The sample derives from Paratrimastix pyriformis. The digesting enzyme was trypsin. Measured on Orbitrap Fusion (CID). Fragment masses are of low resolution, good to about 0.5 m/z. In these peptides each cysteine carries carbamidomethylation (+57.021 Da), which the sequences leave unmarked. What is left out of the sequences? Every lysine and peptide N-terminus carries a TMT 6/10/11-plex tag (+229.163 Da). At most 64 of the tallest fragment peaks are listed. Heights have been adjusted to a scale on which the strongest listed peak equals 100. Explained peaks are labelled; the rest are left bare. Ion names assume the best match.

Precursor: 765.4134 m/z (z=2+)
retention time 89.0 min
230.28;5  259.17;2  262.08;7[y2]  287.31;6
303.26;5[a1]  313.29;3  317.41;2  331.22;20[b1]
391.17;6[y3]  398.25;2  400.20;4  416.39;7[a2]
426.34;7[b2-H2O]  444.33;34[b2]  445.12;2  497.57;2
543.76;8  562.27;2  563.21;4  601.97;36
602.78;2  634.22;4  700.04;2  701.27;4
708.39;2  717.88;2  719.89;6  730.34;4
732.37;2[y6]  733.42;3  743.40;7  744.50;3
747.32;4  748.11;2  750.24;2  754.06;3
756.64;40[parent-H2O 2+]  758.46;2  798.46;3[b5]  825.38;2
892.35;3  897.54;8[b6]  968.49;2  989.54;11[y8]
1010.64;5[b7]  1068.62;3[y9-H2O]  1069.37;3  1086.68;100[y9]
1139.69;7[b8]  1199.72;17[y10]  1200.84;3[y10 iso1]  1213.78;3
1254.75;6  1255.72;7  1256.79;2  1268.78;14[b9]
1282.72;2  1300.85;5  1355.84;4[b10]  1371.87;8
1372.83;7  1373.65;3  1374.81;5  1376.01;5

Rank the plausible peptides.
TLPPCVIEESR
Probability: 99%

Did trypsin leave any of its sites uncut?
No, none.

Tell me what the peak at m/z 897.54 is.
The peak at m/z 897.54 is the ion b6, which here means the first 6 residues (TLPPCV), charge 1+.

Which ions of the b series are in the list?
b1, b2, b5, b6, b7, b8, b9 and b10.

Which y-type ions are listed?
y2, y3, y6, y8, y9 and y10.